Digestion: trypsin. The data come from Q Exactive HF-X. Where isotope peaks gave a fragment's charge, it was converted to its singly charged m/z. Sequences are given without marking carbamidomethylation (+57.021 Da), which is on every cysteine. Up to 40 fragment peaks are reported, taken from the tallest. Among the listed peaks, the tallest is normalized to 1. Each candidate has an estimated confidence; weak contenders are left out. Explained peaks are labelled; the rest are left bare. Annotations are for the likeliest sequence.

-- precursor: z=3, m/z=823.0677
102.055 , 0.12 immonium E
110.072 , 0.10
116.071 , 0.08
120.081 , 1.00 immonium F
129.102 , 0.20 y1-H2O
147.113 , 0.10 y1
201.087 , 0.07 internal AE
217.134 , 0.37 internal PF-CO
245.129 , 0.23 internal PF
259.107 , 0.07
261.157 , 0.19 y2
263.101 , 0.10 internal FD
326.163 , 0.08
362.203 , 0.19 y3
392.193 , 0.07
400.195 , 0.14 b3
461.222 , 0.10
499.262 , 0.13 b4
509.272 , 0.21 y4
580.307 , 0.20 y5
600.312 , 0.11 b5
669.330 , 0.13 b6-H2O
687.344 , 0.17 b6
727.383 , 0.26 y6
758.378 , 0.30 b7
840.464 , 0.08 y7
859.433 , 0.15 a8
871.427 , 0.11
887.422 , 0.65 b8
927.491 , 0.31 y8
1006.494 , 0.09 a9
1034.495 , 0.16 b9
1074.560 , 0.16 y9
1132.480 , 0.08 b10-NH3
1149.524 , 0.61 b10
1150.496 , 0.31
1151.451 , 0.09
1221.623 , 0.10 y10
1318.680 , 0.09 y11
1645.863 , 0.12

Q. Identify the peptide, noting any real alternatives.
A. RQDVTSAEFDPFFSLFAFTNK
Confidence: secure, 99%
Competing matches: none

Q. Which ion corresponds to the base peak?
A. That peak, m/z 120.081, is immonium F: the immonium ion of phenylalanine.